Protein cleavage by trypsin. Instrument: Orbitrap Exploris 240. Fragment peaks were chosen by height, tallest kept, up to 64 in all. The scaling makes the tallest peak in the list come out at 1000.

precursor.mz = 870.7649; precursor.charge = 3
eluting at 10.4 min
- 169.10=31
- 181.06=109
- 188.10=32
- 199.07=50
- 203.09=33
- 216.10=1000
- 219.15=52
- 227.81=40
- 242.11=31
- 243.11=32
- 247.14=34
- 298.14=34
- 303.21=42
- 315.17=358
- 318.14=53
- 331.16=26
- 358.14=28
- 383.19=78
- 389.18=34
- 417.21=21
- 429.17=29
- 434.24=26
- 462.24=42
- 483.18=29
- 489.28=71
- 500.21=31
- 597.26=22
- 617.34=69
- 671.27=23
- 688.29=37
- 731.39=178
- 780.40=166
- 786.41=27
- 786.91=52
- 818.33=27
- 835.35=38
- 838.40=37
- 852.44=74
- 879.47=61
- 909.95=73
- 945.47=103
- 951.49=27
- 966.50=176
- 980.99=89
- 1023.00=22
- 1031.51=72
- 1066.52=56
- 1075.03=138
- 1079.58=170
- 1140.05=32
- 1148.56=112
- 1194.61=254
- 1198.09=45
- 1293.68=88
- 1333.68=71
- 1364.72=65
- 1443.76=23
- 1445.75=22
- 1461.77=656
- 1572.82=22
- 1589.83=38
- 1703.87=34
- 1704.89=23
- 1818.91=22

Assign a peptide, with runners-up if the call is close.
SQVFSTAADNQPAVDISVYQGERK
Match probability: 99%
Could also be: -

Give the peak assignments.
169.10 (int(PA)), 188.10 (a2), 199.07 (b2-NH3), 216.10 (b2), 219.15 (int(VF-CO)), 243.11 (int(NQ)), 247.14 (int(VF)), 298.14 (b3-NH3), 303.21 (y2), 315.17 (b3), 331.16 (int(STAA)), 358.14 (int(DNQ)), 383.19 (int(PAVD)), 429.17 (int(ADNQ)), 434.24 (a4), 462.24 (b4), 489.28 (y4), 617.34 (y5), 731.39 (y13^2), 780.40 (y6), 786.41 (y14-H2O^2), 786.91 (y14-NH3^2), 852.44 (y15^2), 879.47 (y7), 909.95 (y16^2), 945.47 (y17^2), 966.50 (y8), 980.99 (y18^2), 1023.00 (y19-NH3^2), 1031.51 (y19^2), 1066.52 (y20-NH3^2), 1075.03 (y20^2), 1079.58 (y9), 1140.05 (y21-NH3^2), 1148.56 (y21^2), 1194.61 (y10), 1198.09 (y22^2), 1293.68 (y11), 1364.72 (y12), 1443.76 (y13-H2O), 1461.77 (y13), 1589.83 (y14), 1703.87 (y15), 1818.91 (y16)